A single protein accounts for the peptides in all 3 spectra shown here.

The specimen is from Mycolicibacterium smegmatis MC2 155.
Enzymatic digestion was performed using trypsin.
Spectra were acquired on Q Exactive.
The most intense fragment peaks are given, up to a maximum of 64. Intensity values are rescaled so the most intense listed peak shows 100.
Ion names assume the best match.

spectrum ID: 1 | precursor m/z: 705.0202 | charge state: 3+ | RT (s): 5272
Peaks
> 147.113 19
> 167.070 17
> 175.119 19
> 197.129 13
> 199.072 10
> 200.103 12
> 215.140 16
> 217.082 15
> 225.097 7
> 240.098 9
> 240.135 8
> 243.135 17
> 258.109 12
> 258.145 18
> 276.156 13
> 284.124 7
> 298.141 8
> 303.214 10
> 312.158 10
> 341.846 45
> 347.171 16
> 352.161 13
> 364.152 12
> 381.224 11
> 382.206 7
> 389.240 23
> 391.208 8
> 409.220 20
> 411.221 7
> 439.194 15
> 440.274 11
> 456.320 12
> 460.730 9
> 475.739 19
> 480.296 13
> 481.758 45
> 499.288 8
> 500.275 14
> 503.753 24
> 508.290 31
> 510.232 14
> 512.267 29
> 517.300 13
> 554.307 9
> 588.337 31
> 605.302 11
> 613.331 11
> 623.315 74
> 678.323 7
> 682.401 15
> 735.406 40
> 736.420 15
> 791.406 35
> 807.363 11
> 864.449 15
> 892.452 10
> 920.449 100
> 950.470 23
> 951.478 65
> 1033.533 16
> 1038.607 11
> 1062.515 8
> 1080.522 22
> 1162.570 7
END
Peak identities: 147.113 is y1, 276.156 is y2, 389.240 is y3, 517.300 is y4, 588.337 is y5, 735.406 is y6, 864.449 is y7, 951.478 is y8, 1080.522 is y9, 409.220 is b4, 508.290 is b5, 623.315 is b6, 312.158 is b6++, 791.406 is b8, 920.449 is b9, 460.730 is b9++, 1033.533 is b10, 1162.570 is b11, 258.145 is y2-H2O, 499.288 is y4-H2O, 500.275 is y4-NH3, 1062.515 is y9-H2O, 391.208 is b4-H2O, 605.302 is b6-H2O, 381.224 is a4, 480.296 is a5, 892.452 is a9, 199.072 is internal ES-H2O, 200.103 is internal AQ, 215.140 is internal EL-CO, 217.082 is internal ES, 225.097 is internal SH, 243.135 is internal EL, 284.124 is internal DPA, 298.141 is internal PAE, 347.171 is internal FAQ, 352.161 is internal HVD, 364.152 is internal SEF, 411.221 is internal PAEL, 439.194 is internal SHVD
Suggested sequence: IASHVDPAELESEFAQLEK
Confidence: 99%

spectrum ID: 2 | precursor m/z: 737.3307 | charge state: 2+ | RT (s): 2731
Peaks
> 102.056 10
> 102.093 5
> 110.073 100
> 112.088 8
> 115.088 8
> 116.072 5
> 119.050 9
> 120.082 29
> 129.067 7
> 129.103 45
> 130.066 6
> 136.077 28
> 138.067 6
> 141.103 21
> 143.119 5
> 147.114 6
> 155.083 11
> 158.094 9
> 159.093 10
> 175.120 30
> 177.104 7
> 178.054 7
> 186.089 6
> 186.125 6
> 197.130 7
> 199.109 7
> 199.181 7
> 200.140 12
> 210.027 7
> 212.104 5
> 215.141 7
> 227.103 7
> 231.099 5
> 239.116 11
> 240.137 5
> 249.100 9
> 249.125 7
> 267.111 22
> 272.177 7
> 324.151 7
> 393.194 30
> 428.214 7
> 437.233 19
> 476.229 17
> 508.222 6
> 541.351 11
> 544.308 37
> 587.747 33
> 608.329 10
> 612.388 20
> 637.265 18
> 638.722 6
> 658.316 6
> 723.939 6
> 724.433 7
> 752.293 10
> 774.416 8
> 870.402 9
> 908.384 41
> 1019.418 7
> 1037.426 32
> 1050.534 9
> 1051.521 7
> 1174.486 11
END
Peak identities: 175.120 is y1, 393.194 is y3, 508.222 is y4, 637.265 is y5, 752.293 is y6, 908.384 is y8, 1037.426 is y9, 1174.486 is y10, 587.747 is y10++, 437.233 is b3, 158.094 is y1-NH3, 1019.418 is y9-H2O, 272.177 is a2, 239.116 is internal HE-CO, 249.100 is internal HE-H2O, 267.111 is internal HE, 102.056 is imm E, 110.073 is imm H, 112.088 is imm R-NH3, 159.093 is imm W
Suggested sequence: LWHEGVDEDSMR
Confidence: 99%

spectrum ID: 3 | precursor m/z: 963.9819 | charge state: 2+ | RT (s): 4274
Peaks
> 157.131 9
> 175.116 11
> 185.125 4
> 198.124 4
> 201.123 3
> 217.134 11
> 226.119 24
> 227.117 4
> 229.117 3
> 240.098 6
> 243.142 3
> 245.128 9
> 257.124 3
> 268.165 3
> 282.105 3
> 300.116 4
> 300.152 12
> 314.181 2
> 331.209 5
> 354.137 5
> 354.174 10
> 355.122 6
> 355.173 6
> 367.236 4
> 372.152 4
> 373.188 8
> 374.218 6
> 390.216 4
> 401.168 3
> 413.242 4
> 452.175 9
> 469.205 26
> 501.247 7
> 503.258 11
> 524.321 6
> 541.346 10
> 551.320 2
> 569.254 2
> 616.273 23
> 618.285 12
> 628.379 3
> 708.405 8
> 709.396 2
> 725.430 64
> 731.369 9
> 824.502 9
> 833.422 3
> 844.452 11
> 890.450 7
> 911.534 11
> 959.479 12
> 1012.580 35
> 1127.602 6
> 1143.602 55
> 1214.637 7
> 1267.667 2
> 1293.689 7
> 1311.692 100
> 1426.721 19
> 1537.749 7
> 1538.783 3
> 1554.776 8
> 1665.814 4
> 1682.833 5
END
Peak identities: 331.209 is y3, 541.346 is y5, 628.379 is y6, 725.430 is y7, 824.502 is y8, 911.534 is y9, 1012.580 is y10, 1127.602 is y11, 1214.637 is y12, 1311.692 is y13, 1426.721 is y14, 1554.776 is y15, 1682.833 is y16, 890.450 is y17++, 245.128 is b2, 373.188 is b3, 501.247 is b4, 616.273 is b5, 314.181 is y3-NH3, 524.321 is y5-NH3, 708.405 is y7-NH3, 1293.689 is y13-H2O, 1537.749 is y15-NH3, 1665.814 is y16-NH3, 227.117 is b2-H2O, 355.173 is b3-H2O, 217.134 is a2, 198.124 is internal PQ-CO, 226.119 is internal PQ, 257.124 is internal QQ, 268.165 is internal PLG, 367.236 is internal PLGV, 372.152 is internal QQD, 401.168 is internal PSDT, 469.205 is internal PQQD, 551.320 is internal PSPLGV
Suggested sequence: FPQQDPSDTSVPSPLGVR
Confidence: 99%

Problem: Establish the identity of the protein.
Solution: 5-oxoprolinase (ATP-hydrolyzing) (MSMEI_3879, I7G417).

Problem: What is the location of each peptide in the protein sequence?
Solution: IASHVDPAELESEFAQLEK (260-278), LWHEGVDEDSMR (284-295), FPQQDPSDTSVPSPLGVR (364-381).

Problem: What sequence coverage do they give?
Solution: The sequence coverage is 49 of 446 residues, equal to 11%.